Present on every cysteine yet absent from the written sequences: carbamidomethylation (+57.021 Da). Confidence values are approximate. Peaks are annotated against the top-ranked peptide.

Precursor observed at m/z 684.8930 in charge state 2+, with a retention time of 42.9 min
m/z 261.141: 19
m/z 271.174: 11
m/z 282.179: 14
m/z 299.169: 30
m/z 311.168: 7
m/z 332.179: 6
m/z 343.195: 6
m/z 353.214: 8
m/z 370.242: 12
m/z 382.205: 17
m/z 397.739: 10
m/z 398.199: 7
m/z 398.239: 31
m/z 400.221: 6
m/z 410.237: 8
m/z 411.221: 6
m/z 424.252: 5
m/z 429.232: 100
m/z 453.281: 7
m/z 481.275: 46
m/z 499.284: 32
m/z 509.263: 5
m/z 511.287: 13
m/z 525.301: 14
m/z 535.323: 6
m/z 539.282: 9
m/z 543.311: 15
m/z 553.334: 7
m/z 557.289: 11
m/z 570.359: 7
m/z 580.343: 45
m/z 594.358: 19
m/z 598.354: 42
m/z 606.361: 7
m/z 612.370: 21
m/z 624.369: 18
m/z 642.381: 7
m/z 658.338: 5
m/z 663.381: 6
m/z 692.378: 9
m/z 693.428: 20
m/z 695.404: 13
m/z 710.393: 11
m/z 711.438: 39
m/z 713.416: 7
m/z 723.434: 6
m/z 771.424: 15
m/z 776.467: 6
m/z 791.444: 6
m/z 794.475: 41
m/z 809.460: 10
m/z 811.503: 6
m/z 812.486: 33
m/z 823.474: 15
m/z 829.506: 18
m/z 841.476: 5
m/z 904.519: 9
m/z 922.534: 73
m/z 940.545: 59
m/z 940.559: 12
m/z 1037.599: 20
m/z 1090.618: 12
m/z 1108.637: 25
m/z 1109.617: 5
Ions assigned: 261.141 = y(2); 271.174 = a(4); 282.179 = int. PAI; 299.169 = b(4); 332.179 = y(3); 343.195 = int. LTQ; 370.242 = a(5); 398.199 = int. TQPA; 398.239 = b(5); 410.237 = int. QPAI; 411.221 = y(4)-H2O; 429.232 = y(4); 481.275 = b(6)-H2O; 499.284 = b(6); 539.282 = y(5)-H2O; 557.289 = y(5); 570.359 = a(7); 580.343 = b(7)-H2O; 598.354 = b(7); 658.338 = y(6); 693.428 = b(8)-H2O; 711.438 = b(8); 771.424 = y(7); 794.475 = b(9)-H2O; 812.486 = b(9); 922.534 = b(10)-H2O; 940.545 = b(10); 1037.599 = b(11); 1090.618 = b(12)-H2O; 1108.637 = b(12)
Leading candidate: VGAAVTVLTQPAIE
ID confidence: secure, 99%
PTMs: none
Elemental formula: C61H105N15O20
Monoisotopic mass: 1367.7660 Da
Error: +4.0 ppm
Explained intensity: 70%
Bonds covered: 9 of 13
Neutral mass: 1367.771 Da
Specificity: one end was not made by the enzyme
Residues whose order the peaks leave open: V1-A4, I13-E14

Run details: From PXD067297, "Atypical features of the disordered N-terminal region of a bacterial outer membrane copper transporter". Organism of origin: Caulobacter vibrioides NA1000. Sample conditions: strain: NA1000; medium: PYE. Enzymatic digestion was performed using trypsin. Tandem mass spectra were obtained on timsTOF Pro.